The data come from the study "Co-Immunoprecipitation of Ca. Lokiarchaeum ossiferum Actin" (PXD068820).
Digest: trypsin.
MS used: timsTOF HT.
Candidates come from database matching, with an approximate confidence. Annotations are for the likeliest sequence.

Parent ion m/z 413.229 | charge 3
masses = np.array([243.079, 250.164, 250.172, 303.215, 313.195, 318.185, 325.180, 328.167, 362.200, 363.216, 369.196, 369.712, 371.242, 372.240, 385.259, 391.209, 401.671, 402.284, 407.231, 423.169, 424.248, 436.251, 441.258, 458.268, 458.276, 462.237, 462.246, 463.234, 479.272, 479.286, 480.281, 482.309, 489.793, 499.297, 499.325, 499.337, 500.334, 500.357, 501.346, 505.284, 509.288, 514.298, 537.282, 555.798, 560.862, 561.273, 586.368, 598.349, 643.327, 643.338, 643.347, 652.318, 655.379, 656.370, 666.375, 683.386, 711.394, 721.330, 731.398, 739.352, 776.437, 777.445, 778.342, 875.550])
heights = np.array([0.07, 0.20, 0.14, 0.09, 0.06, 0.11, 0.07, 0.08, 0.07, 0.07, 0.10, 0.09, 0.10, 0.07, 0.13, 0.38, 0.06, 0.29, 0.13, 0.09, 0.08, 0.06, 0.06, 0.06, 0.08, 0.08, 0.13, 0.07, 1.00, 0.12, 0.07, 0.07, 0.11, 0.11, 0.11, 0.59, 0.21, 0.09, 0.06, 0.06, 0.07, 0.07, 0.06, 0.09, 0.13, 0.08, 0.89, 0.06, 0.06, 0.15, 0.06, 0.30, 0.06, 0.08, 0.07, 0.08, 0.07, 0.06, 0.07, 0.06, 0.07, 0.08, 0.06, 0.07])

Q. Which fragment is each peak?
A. y2 +RK = 303.22; y3 +V = 402.28; y4 +P = 499.34; y4^2 = 250.17; y5 +S = 586.37; y6 +W(+3.99) = 776.44; y7^2 +A = 424.25; b3 +RSF = 391.21; b4 +A = 462.25; b5 +W(+3.99) = 652.32; b6 +S = 739.35; y3-NH3 = 385.26; y4-NH3 = 482.31; b9-H2O^2 = 537.28; a3 = 363.22; precursor-H2O^3 = 407.23

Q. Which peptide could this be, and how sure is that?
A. RSFAW(+3.99)SPVRK [strong, 90%]

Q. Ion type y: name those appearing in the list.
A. y2, y3, y4, y5, y6 and y7.

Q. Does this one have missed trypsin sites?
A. Missed sites: 2, after R1 and R9.

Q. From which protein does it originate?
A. Archaeal histone A (NEF87_000915, A0ABY6HML1), residues 6 to 15.

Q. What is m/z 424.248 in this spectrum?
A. m/z 424.248 = y7^2; the last 7 residues (AWSPVRK), charge 2+.